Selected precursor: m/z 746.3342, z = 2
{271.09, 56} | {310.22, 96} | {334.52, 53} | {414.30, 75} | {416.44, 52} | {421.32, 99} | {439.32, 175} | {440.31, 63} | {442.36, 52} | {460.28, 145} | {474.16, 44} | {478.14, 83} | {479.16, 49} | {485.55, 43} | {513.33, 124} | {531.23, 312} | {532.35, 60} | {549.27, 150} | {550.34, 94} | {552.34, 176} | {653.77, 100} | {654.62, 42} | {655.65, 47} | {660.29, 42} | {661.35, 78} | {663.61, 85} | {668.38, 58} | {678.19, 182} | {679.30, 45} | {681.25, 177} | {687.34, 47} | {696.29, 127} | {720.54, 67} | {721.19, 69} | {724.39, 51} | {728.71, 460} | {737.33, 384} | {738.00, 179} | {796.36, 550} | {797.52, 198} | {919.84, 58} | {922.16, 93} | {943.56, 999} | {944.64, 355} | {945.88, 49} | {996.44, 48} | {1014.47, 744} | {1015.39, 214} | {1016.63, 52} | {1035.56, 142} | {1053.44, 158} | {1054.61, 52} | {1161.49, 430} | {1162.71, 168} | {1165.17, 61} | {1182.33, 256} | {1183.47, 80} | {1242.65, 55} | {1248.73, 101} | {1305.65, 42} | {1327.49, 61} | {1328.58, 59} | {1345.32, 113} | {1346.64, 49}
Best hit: ADGSFAFDEIEYK (prob. 99%)
PTMs: none; Elemental formula: C68H94N14O24; Monoisotopic mass: 1490.6565 Da; Error: -1.8 ppm; Intensity explained: 68%; Organism: Butyrivibrio fibrisolvens; Observed mass: 1490.654 Da; Residues the ladder does not order: A1-D2, Y12-K13
Matched peaks:
  310.22 y2
  439.32 y3
  440.31 y3 M+1
  460.28 b5-18
  478.14 b5
  531.23 b6-18
  532.35 b6-18 M+1
  549.27 b6
  552.34 y4
  653.77 y11(2+)
  668.38 a7
  678.19 b7-18
  681.25 y5
  696.29 b7
  737.33 precursor-18(2+)
  796.36 y6
  797.52 y6 M+1
  943.56 y7
  944.64 y7 M+1
  996.44 y8-18
  1014.47 y8
  1015.39 y8 M+1
  1035.56 b10-18
  1053.44 b10
  1054.61 b10 M+1
  1161.49 y9
  1248.73 y10
  1305.65 y11
  1327.49 b12-18
  1328.58 b12-18 M+1

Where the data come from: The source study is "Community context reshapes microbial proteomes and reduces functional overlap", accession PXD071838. Protein cleavage by trypsin. Fragmentation mode: CID. Fragment masses are of low resolution, good to about 0.5 m/z.